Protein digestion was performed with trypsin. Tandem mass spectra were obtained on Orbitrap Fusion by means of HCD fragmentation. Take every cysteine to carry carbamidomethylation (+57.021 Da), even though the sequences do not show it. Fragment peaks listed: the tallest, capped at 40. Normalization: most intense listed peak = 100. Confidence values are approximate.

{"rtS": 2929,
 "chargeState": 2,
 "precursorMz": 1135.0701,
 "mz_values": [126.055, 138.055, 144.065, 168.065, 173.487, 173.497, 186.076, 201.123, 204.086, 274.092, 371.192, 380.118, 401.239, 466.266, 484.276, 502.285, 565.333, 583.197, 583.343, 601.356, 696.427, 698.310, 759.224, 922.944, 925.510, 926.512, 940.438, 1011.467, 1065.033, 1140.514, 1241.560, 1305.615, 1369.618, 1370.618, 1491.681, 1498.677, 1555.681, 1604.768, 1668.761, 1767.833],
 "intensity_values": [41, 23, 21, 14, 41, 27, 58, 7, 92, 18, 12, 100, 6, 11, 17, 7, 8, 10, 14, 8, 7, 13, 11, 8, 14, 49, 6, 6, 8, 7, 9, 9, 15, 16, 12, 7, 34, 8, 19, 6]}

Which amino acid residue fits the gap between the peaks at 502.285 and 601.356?
The step is 99.071; valine (V) has residue mass 99.068 and matches it.

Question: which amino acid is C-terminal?
R = arginine.

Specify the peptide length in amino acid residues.
A total of 22 residues.

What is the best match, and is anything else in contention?
TVSTLVLGEGATEAEISM[Oxidation]TSTR
How sure: very high, 99%
Could also be: -

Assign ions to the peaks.
201.123 -> b(2)+, 371.192 -> b(4)-H2O+, 401.239 -> int(VSTL), 484.276 -> b(5)-H2O+, 502.285 -> b(5)+, 583.343 -> b(6)-H2O+, 601.356 -> b(6)+, 696.427 -> b(7)-H2O+, 698.310 -> y(6)+, 940.438 -> y(8)+, 1011.467 -> y(9)+, 1140.514 -> y(10)+, 1241.560 -> y(11)+, 1305.615 -> y(13)-CH4SO+, 1369.618 -> y(13)+, 1370.618 -> y(13)+ M+1, 1491.681 -> y(15)-CH4SO+, 1555.681 -> y(15)+, 1604.768 -> y(16)-CH4SO+, 1668.761 -> y(16)+, 1767.833 -> y(17)+

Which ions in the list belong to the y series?
y6, y8, y9, y10, y11, y13, y15, y16 and y17.

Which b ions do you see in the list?
b2, b5 and b6.

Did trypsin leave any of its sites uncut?
No.

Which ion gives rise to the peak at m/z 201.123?
Assignment for m/z 201.123: b(2)+, i.e. the first 2 residues (TV), charge 1+.